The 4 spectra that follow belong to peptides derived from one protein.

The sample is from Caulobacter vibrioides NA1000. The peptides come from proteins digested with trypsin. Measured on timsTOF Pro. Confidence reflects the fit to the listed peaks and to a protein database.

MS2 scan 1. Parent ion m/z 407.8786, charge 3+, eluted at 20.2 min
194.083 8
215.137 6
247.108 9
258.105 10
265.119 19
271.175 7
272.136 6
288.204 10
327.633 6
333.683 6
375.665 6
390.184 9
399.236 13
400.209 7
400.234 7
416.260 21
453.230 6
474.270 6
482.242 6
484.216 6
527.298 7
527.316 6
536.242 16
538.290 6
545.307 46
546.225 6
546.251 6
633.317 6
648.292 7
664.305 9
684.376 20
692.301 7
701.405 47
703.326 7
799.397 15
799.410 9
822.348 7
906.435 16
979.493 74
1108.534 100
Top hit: IEYDREQLR [99%]
Fragment ions:
194.083 8 none
215.137 6 a2
247.108 9 none
258.105 10 none
265.119 19 none
271.175 7 y2-17
272.136 6 internal DR
288.204 10 y2
327.633 6 none
333.683 6 none
375.665 6 none
390.184 9 none
399.236 13 y3-17
400.209 7 y6-17^2+
400.234 7 none
416.260 21 y3
453.230 6 none
474.270 6 none
482.242 6 none
484.216 6 none
527.298 7 y4-18
527.316 6 none
536.242 16 none
538.290 6 none
545.307 46 y4
546.225 6 none
546.251 6 y8-17^2+
633.317 6 none
648.292 7 none
664.305 9 none
684.376 20 y5-17
692.301 7 none
701.405 47 y5
703.326 7 none
799.397 15 none
799.410 9 y6-17
822.348 7 none
906.435 16 none
979.493 74 y7
1108.534 100 y8

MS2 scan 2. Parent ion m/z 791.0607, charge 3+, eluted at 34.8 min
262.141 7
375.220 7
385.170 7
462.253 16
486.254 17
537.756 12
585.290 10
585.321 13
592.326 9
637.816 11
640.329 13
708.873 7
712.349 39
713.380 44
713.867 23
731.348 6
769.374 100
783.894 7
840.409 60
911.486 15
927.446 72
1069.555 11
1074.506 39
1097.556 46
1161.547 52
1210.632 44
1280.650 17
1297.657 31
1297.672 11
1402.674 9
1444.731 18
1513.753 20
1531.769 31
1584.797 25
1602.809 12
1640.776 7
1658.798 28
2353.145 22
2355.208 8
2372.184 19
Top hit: VKVEEQPTGELSFSAGYSSIDK [99%]
Fragment ions:
262.141 7 y2
375.220 7 y3
385.170 7 internal PTGE
462.253 16 y4
486.254 17 internal KVEE
537.756 12 y10^2+
585.290 10 internal PTGELS
585.321 13 b5
592.326 9 none
637.816 11 y12^2+
640.329 13 b12-18^2+
708.873 7 none
712.349 39 y6
713.380 44 b6
713.867 23 b13-18^2+
731.348 6 none
769.374 100 y7
783.894 7 none
840.409 60 y8
911.486 15 b8
927.446 72 y9
1069.555 11 a10
1074.506 39 y10
1097.556 46 b10
1161.547 52 y11
1210.632 44 b11
1280.650 17 b12-17
1297.657 31 b12
1297.672 11 none
1402.674 9 none
1444.731 18 b13
1513.753 20 b14-18
1531.769 31 b14
1584.797 25 b15-18
1602.809 12 b15
1640.776 7 y16-18
1658.798 28 y16
2353.145 22 none
2355.208 8 none
2372.184 19 none

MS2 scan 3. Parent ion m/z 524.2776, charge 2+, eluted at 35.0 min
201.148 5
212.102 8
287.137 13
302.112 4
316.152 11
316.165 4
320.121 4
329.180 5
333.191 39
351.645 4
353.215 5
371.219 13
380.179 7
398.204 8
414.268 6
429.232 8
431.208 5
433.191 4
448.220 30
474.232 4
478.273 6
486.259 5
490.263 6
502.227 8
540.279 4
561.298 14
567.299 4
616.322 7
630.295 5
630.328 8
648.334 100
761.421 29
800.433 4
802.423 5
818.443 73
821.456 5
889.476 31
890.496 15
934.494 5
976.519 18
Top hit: ASAGISIDWK [99%]
Fragment ions:
201.148 5 none
212.102 8 b3-18
287.137 13 b4
302.112 4 internal DW
316.152 11 y5-17^2+
316.165 4 y2-17
320.121 4 none
329.180 5 internal SAGI
333.191 39 y2
351.645 4 none
353.215 5 none
371.219 13 none
380.179 7 none
398.204 8 none
414.268 6 none
429.232 8 internal ISID
431.208 5 none
433.191 4 none
448.220 30 y3
474.232 4 none
478.273 6 none
486.259 5 none
490.263 6 none
502.227 8 internal SIDW
540.279 4 none
561.298 14 y4
567.299 4 none
616.322 7 none
630.295 5 none
630.328 8 y5-18
648.334 100 y5
761.421 29 y6
800.433 4 y7-18
802.423 5 none
818.443 73 y7
821.456 5 none
889.476 31 y8
890.496 15 none
934.494 5 none
976.519 18 y9

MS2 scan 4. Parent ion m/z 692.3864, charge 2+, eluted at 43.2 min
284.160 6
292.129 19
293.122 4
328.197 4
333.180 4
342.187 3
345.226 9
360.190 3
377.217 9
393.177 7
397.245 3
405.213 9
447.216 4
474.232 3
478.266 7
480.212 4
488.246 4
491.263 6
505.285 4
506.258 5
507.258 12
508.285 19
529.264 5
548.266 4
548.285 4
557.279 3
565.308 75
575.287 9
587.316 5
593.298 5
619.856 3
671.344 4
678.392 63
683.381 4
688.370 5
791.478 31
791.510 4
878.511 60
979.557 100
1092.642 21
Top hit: GAYITSLIGYGLR [99%]
Fragment ions:
284.160 6 none
292.129 19 b3
293.122 4 none
328.197 4 y3-17
333.180 4 none
342.187 3 none
345.226 9 y3
360.190 3 none
377.217 9 a4
393.177 7 none
397.245 3 none
405.213 9 b4
447.216 4 none
474.232 3 none
478.266 7 a5
480.212 4 none
488.246 4 b5-18
491.263 6 y4-17
505.285 4 none
506.258 5 b5
507.258 12 none
508.285 19 y4
529.264 5 none
548.266 4 none
548.285 4 y5-17
557.279 3 none
565.308 75 y5
575.287 9 b6-18
587.316 5 none
593.298 5 b6
619.856 3 none
671.344 4 none
678.392 63 y6
683.381 4 precursor-18^2+
688.370 5 b7-18
791.478 31 y7
791.510 4 none
878.511 60 y8
979.557 100 y9
1092.642 21 y10

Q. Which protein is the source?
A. Outer membrane protein assembly factor BamA (bamA, A0A0H3C9L0).

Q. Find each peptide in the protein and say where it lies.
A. IEYDREQLR (234-242), VKVEEQPTGELSFSAGYSSIDK (431-452), GAYITSLIGYGLR (570-582), ASAGISIDWK (744-753).

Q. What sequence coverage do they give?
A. 7% (54 of 787 residues).